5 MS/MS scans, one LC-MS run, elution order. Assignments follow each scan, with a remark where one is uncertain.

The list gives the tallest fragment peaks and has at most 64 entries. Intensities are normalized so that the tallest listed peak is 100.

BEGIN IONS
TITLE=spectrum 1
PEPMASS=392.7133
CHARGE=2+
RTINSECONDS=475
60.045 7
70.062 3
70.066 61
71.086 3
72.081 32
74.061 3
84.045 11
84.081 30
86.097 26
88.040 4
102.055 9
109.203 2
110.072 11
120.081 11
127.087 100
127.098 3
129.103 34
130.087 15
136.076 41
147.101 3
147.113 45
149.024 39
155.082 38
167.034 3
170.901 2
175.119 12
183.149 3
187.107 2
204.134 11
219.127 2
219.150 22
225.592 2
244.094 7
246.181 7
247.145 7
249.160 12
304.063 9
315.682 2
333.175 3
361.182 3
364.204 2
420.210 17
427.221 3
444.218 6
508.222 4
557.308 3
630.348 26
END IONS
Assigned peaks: Imm-S = 60.045, Imm-P = 70.066, Imm-E-H2O = 84.045, Imm-K-NH3 = 84.081, Imm-L/I = 86.097, Imm-E = 102.055, a2 = 127.087, y1-H2O = 129.103, y1-NH3 = 130.087, y1 = 147.113, b2 = 155.082, y2-NH3 = 187.107, y2 = 204.134, y3 = 333.175, y7^2+ = 364.204, y4 = 420.210, internal PISE = 427.221, y6 = 630.348
Leading candidate: GPPISEGK
Confidence in the match: 0.99
Other possibilities: n/a
Modified residues: none
Residues whose order the peaks leave open: P3-I4

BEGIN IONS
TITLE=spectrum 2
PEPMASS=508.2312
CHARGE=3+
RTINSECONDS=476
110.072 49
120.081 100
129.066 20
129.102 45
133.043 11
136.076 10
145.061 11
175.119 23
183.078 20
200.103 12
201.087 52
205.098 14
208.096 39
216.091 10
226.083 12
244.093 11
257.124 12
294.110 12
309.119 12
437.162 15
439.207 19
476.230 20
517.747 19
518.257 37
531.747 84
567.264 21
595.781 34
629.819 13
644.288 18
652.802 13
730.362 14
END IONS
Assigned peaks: Imm-H = 110.072, Imm-F = 120.081, internal GA = 129.066, internal QA = 200.103, y2-H2O = 201.087, b2 = 205.098, internal NE-H2O = 226.083, internal NE = 244.093, internal QGA = 257.124, b9^2+ = 439.207, b11^2+ = 531.747, b12^2+ = 567.264, b13^2+ = 595.781, b14-NH3^2+ = 644.288, b14^2+ = 652.802
Leading candidate: FGQGAHHAAGQAGNEA
Confidence in the match: 0.75
Other possibilities: something else - 0.25

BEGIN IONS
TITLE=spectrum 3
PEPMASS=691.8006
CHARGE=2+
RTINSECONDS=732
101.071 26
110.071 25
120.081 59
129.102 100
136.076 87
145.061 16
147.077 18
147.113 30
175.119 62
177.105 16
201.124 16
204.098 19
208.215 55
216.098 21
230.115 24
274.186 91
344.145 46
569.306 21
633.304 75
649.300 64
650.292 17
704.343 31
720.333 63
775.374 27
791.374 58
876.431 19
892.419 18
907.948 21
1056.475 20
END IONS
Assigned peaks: y1 = 175.119, a2 = 201.124, y2 = 274.186, b3 = 344.145, y5 = 649.300, y6 = 720.333, y7 = 791.374, y8 = 892.419
Leading candidate: IDDM(ox)TAAPM(diox)DVR
Confidence in the match: 0.85
Other possibilities: something else - 0.15
Modified residues: oxidation on M4 and dioxidation on M9
Residues whose order the peaks leave open: I1-D3, P8-D10

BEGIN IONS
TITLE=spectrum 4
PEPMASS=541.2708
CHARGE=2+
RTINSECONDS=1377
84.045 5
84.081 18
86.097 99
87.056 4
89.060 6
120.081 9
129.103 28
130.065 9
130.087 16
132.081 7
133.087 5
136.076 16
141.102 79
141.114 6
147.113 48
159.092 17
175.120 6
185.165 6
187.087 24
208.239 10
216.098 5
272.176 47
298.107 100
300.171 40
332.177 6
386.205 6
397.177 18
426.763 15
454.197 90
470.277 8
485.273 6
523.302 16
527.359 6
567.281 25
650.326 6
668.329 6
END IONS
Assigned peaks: Imm-K-NH3 = 84.081, Imm-L/I = 86.097, Imm-N = 87.056, y1-H2O = 129.103, y1-NH3 = 130.087, y1 = 147.113, Imm-W = 159.092, internal NT = 216.098, a2 = 272.176, y2 = 298.107, b2 = 300.171, internal NTLG = 386.205, y3 = 397.177, y4 = 454.197, y5 = 567.281, y6 = 668.329
Leading candidate: LWNTLGVC(triox)K
Confidence in the match: 0.90
Other possibilities: n/a
Modified residues: trioxidation on C8
Residues whose order the peaks leave open: L1-W2

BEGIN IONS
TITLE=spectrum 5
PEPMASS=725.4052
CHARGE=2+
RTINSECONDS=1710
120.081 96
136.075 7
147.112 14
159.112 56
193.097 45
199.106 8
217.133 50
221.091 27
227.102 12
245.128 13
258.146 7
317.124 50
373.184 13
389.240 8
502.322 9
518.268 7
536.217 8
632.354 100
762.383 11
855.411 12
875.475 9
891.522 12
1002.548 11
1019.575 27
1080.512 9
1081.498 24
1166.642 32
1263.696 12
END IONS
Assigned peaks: Imm-F = 120.081, y1 = 147.112, a2 = 159.112, internal PF-CO = 217.133, internal PF = 245.128, y2-H2O = 258.146, internal PFQ = 373.184, y3 = 389.240, y4 = 502.322, internal PFQM(diox) = 536.217, y10^2+ = 632.354, internal PFQM(diox)LL = 762.383, y7 = 891.522, y8-NH3 = 1002.548, y8 = 1019.575, y9 = 1166.642, y10 = 1263.696
Leading candidate: SVPFQM(diox)LLLLEK
Confidence in the match: 0.85
Other possibilities: something else - 0.15
Modified residues: dioxidation on M6
Residues whose order the peaks leave open: S1-V2, M6-L8, L10-E11

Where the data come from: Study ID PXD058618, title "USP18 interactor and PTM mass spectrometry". Sample: Homo sapiens. Recorded for this sample: strain: HEK293T; material: cells (immunoprecipitate gel band); extract: anti-FLAG immunoprecipitation. Protease for the digest: trypsin. Peptides were fragmented with HCD and the spectra were recorded on Q Exactive HF.